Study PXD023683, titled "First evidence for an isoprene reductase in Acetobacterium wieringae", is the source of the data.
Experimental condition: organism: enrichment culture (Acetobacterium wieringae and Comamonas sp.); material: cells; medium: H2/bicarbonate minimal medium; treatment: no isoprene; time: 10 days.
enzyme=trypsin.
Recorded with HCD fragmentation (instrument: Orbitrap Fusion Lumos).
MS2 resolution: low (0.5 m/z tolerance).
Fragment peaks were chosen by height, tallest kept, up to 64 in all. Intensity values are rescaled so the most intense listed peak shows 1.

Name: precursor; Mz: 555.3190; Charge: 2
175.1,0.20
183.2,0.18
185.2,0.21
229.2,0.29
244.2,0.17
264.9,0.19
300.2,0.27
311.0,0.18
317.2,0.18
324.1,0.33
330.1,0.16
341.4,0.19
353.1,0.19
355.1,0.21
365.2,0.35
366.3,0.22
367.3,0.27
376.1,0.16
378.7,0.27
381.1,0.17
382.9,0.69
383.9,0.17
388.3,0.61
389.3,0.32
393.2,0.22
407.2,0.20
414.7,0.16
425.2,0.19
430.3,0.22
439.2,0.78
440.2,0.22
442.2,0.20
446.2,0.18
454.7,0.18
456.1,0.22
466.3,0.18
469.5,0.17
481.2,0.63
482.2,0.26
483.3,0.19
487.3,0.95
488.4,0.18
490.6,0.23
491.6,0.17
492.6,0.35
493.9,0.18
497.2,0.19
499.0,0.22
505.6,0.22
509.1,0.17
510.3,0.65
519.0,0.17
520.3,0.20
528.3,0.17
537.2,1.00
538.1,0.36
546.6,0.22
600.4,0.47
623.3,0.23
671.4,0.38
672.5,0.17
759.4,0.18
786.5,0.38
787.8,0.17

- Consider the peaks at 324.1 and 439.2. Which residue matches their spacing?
  Here the gap is 115.1, a match for aspartate (D) with its residue mass of 115.0.

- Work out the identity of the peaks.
  175.1 [y1], 317.2 [y3], 388.3 [y4], 487.3 [y5], 244.2 [y5(2+)], 600.4 [y6], 671.4 [y7], 786.5 [y8], 324.1 [b3], 439.2 [b4], 510.3 [b5], 623.3 [b6], 300.2 [y3-17], 183.2 [a2], 546.6 [p-18(2+)], 440.2 [b4 iso1], 488.4 [y5 iso1], 672.5 [y7 iso1]

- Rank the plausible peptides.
  (pyro)-QVLDALVAAAR
Chance of being right: 99%

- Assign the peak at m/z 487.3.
  m/z 487.3 is due to y5, that is, the last 5 residues (VAAAR), charge 1+.

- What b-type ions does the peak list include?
  b3, b4, b5 and b6.

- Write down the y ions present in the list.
  y1, y3, y4, y5, y6, y7 and y8.

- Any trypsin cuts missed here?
  Missed sites: 0.